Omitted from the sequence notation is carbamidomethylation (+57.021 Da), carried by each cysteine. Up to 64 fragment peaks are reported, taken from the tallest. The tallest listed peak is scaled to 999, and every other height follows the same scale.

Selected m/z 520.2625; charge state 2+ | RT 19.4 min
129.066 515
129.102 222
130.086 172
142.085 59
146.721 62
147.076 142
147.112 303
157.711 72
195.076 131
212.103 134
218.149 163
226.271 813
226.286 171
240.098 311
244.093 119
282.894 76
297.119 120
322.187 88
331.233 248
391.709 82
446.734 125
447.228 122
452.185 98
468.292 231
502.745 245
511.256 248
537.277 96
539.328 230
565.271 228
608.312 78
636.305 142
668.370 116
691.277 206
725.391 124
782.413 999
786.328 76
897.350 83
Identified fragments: 147.112 -> y1, 218.149 -> y2, 331.233 -> y3, 468.292 -> y4, 539.328 -> y5, 668.370 -> y6, 725.391 -> y7, 782.413 -> y8, 391.709 -> y8^2, 129.102 -> y1-18, 130.086 -> y1-17, 446.734 -> y9-18^2, 447.228 -> y9-17^2, 240.098 -> b2-18, 297.119 -> b3-18, 691.277 -> b7-18, 511.256 -> precursor-18^2, 244.093 -> internal GGE, 322.187 -> internal AHL
Call: EQGGEAHLAK, probability 99%
PTMs: none
Precursor mass error: +1.0 ppm
Explained intensity: 57%
Bonds covered: 8 of 9
Protein's organism: Chlamydomonas reinhardtii
Stretches of unproven order: E1-Q2

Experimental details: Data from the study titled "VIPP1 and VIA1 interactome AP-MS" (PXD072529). Species listed for the study: Synechocystis sp. PCC 6803 and Chlamydomonas reinhardtii. Conditions of this sample: extract: co-immunoprecipitation eluate, in-gel trypsin digest. Digestion was done with trypsin. Spectra were acquired by HCD fragmentation.